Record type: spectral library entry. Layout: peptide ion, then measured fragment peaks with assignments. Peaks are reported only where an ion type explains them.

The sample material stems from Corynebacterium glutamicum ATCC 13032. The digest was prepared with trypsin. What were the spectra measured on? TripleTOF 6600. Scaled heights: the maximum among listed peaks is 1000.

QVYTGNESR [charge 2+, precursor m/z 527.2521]
m/z = 101.071 I = 96 id = a1
m/z = 112.088 I = 59 id = immonium R-NH3
m/z = 136.076 I = 1000 id = immonium Y
m/z = 158.095 I = 109 id = y1-NH3
m/z = 172.073 I = 67 id = int. GN
m/z = 175.120 I = 196 id = y1
m/z = 200.140 I = 543 id = a2
m/z = 210.123 I = 173 id = b2-H2O
m/z = 228.137 I = 65 id = b2
m/z = 237.126 I = 118 id = int. YT-CO
m/z = 244.094 I = 50 id = int. NE
m/z = 245.127 I = 127 id = y2-NH3
m/z = 247.110 I = 59 id = int. YT-H2O
m/z = 262.152 I = 452 id = y2
m/z = 265.121 I = 56 id = int. YT
m/z = 273.122 I = 64 id = y5-NH3 2+
m/z = 373.188 I = 58 id = b3-H2O
m/z = 374.175 I = 69 id = b3-NH3
m/z = 402.162 I = 53 id = int. TGNE
m/z = 488.210 I = 102 id = y4-NH3
m/z = 505.238 I = 94 id = y4
m/z = 532.235 I = 18 id = b5-NH3
m/z = 544.249 I = 19 id = y5-H2O
m/z = 545.231 I = 81 id = y5-NH3
m/z = 562.255 I = 590 id = y5
m/z = 645.296 I = 47 id = b6-H2O
m/z = 646.286 I = 83 id = b6-NH3
m/z = 663.303 I = 612 id = b6
m/z = 808.360 I = 60 id = y7-H2O
m/z = 809.357 I = 83 id = y7-NH3
m/z = 826.368 I = 752 id = y7
m/z = 925.435 I = 66 id = y8
Confidence: 99%